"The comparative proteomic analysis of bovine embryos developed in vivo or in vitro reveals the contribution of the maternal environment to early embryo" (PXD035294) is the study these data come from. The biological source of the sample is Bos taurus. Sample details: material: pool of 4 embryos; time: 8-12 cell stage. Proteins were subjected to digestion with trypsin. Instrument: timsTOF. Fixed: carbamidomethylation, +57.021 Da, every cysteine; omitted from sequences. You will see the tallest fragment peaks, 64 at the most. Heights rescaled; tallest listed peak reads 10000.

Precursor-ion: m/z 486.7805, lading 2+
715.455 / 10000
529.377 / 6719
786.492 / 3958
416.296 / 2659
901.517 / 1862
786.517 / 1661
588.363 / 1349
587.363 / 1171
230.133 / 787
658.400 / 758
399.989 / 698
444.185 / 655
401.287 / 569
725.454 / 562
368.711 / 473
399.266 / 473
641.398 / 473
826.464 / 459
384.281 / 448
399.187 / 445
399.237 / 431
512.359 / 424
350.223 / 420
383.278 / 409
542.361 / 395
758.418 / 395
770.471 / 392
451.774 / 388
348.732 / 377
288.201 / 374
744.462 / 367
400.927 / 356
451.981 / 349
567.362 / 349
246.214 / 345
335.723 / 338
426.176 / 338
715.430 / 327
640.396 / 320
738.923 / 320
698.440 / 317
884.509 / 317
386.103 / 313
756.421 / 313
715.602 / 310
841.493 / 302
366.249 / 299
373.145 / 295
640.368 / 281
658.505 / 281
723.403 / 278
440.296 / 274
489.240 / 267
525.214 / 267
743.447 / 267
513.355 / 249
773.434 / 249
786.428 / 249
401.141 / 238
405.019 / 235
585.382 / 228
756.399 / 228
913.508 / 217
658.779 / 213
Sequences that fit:
1. ADAWLLRK	secure, 99%
PTMs: none
Monoisotopic mass: 971.5553 Da
Precursor error: -9.0 ppm
Matched intensity: 54%
Bond coverage: 5 of 7
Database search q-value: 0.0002
Source protein: Transmembrane protein 160 (TMEM160, Q24JY6)
Residues: 58-65
Taxon: Bos taurus
Peak assignments: 373.145: int DAW, 399.266: y3-NH3+, 416.296: y3+, 426.176: b4-H2O+, 444.185: b4+, 529.377: y4+, 715.455: y5+, 786.492: y6+, 901.517: y7+